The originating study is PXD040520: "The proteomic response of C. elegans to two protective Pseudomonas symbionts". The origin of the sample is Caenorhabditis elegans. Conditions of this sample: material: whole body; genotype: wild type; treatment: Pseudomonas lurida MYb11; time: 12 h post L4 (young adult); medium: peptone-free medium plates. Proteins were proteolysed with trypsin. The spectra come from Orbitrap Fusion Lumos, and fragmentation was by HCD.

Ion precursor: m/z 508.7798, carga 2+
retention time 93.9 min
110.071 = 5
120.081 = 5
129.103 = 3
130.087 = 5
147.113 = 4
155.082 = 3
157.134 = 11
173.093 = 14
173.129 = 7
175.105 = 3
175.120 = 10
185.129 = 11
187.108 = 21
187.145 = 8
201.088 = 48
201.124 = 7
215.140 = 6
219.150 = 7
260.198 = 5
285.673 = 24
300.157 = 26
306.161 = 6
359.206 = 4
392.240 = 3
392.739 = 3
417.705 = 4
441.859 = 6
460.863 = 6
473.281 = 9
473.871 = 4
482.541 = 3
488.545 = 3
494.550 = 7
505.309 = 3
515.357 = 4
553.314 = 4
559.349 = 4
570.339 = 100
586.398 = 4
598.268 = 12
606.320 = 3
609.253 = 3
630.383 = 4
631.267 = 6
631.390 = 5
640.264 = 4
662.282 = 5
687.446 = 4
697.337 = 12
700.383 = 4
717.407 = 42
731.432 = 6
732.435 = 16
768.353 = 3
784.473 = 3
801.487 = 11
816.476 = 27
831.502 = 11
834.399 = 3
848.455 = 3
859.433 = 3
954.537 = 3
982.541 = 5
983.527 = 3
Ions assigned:
175.120: y1
473.281: y4
570.339: y5
285.673: y5²⁺
717.407: y6
359.206: y6²⁺
816.476: y7
201.088: b2
300.157: b3
553.314: y5-NH3
700.383: y6-NH3
173.093: a2
155.082: int PG
120.081: Imm-F
ID: AEVFPGLQR
Conf.: 99%
Calculated monoisotopic mass: 1015.5451 Da | Matched intensity: 52% | Neutral mass: 1015.545 Da | Order taken from the database: A1-E2, G6-Q8